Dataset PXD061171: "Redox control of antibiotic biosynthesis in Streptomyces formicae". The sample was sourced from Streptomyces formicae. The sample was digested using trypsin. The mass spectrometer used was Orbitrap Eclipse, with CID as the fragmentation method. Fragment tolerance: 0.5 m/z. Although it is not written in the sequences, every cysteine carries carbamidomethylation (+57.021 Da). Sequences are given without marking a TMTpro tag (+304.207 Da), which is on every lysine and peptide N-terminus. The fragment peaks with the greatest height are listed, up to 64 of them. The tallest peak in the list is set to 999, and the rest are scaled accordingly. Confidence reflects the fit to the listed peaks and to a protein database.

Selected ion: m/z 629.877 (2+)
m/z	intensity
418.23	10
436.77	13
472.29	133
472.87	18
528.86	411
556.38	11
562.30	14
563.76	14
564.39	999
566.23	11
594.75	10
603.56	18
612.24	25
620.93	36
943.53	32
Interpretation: WAAPAAALAL [good, 90%]
Modifications: only the fixed ones
Calculated mass: 1257.7406 Da
Bond coverage: 1 of 9
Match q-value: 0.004
Protein match: Carbon monoxide oxidation accessory protein CoxG (KY5_4251, A0A291QC30)
Residues whose order the peaks leave open: W1-A7, L8-L10
Peak labels:
418.23	10	?
436.77	13	?
472.29	133	b7^2+
472.87	18	?
528.86	411	?
556.38	11	?
562.30	14	?
563.76	14	?
564.39	999	?
566.23	11	?
594.75	10	?
603.56	18	?
612.24	25	?
620.93	36	parent-H2O^2+
943.53	32	b7